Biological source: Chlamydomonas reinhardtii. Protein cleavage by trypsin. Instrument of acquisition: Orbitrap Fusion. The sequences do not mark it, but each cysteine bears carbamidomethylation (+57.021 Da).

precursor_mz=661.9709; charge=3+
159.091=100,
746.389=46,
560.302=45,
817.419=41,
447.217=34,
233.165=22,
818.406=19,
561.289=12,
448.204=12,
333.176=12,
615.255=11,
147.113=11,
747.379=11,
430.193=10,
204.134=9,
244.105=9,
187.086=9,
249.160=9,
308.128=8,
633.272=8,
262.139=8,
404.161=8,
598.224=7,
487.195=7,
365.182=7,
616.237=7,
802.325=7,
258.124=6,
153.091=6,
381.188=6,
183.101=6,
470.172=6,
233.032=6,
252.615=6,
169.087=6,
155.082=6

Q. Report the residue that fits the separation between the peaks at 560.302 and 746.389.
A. The interval measures 186.087 and matches tryptophan (W), residue mass 186.079.

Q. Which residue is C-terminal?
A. K (lysine).

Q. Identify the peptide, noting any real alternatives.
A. {"QAGM[+15.9949]TQFGSGWAWLNADK": "very high, 99%"}

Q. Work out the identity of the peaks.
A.
- 147.113: y_1
- 159.091: imm W
- 258.124: int(WA)
- 262.139: y_2
- 333.176: y_3
- 365.182: y_6-NH3 2+
- 404.161: b_4
- 430.193: y_4-NH3
- 447.217: y_4
- 487.195: b_5-H2O
- 560.302: y_5
- 615.255: b_6-H2O
- 616.237: b_6-NH3
- 633.272: b_6
- 746.389: y_6
- 817.419: y_7

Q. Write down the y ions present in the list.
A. y1, y2, y3, y4, y5, y6 and y7.

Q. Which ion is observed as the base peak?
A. The ion imm W accounts for m/z 159.091: the immonium ion of tryptophan.

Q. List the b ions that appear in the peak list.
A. b4 and b6.